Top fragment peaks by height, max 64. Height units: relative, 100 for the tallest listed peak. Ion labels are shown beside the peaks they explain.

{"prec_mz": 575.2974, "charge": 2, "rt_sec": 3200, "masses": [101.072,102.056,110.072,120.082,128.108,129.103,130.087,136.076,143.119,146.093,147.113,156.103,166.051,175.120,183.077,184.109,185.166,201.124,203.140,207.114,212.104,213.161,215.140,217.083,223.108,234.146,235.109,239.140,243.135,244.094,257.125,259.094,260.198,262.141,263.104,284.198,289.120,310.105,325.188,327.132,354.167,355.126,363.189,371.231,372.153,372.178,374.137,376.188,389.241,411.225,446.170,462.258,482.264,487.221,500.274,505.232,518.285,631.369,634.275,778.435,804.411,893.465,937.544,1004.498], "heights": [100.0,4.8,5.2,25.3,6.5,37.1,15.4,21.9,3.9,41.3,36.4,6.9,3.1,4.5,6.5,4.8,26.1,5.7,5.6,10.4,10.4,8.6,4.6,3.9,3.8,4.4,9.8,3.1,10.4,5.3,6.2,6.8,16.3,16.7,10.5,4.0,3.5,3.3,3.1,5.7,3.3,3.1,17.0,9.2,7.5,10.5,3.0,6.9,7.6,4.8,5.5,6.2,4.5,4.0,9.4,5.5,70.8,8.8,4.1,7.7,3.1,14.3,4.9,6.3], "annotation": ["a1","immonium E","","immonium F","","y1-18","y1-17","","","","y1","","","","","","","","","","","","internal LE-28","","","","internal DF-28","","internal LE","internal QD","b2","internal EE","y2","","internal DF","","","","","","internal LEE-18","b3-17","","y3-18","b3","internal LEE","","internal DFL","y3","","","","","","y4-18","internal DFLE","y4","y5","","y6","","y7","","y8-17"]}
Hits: {"[Carbamidomethyl]-AQDFLEELK": "more likely than not"}

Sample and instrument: In terms of species, the sample is from Equus caballus. The sample: material: synovial fluid; extract: ProteoMiner depleted. Digestion of the proteins employed trypsin. Instrument for these spectra: Q Exactive.